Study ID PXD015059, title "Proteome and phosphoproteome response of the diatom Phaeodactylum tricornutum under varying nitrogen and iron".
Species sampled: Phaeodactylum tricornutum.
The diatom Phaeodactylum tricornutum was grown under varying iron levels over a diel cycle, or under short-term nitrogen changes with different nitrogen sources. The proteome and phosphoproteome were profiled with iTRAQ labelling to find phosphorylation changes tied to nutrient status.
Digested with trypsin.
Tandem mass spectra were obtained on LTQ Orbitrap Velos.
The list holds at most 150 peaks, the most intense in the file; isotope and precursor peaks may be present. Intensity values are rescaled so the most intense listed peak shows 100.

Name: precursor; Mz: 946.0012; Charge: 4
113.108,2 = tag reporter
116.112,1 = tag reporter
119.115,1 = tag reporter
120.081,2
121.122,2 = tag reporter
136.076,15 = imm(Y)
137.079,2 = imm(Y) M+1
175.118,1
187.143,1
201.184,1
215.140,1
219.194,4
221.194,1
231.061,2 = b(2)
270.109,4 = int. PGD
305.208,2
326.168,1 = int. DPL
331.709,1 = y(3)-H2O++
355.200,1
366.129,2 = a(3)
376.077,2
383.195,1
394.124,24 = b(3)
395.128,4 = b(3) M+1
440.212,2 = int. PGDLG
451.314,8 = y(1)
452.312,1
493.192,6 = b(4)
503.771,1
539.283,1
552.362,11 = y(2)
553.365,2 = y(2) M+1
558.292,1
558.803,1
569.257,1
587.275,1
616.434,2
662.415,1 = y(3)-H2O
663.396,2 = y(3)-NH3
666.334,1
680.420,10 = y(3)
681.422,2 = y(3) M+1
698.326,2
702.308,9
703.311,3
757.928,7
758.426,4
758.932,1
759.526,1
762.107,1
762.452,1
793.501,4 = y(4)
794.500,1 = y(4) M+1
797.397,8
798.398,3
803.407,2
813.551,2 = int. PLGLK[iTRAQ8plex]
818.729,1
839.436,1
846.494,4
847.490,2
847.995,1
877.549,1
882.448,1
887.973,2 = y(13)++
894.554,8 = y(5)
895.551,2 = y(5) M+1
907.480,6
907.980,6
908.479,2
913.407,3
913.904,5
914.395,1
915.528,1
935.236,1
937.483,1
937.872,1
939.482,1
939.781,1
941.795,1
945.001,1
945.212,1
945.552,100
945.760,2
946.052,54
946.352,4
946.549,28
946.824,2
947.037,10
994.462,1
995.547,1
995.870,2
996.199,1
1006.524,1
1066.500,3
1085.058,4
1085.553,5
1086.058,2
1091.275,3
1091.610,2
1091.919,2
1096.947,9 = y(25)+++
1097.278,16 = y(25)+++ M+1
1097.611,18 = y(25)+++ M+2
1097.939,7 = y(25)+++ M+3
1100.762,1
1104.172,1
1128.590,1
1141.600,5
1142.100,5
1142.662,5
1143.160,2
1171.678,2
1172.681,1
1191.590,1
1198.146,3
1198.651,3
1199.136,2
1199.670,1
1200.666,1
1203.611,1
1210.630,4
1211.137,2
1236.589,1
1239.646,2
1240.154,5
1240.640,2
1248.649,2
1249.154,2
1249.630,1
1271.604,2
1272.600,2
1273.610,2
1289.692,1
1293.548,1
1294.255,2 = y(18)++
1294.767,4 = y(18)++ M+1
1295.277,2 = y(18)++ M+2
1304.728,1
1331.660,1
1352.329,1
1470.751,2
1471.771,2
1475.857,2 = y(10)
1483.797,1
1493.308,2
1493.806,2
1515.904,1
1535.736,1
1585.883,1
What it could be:
1) DDYVPGDLGFDPLGLK[iTRAQ8plex]PSDPEELITLQTK[iTRAQ8plex]: probable
Molecular formula: C157[13C]14H270N38[15N]2O55; Calculated monoisotopic mass: 3779.9971 Da; Precursor error: -5.6 ppm; Explained intensity: 30%; Protein's organism: Phaeodactylum tricornutum; Precursor neutral mass: 3779.976 Da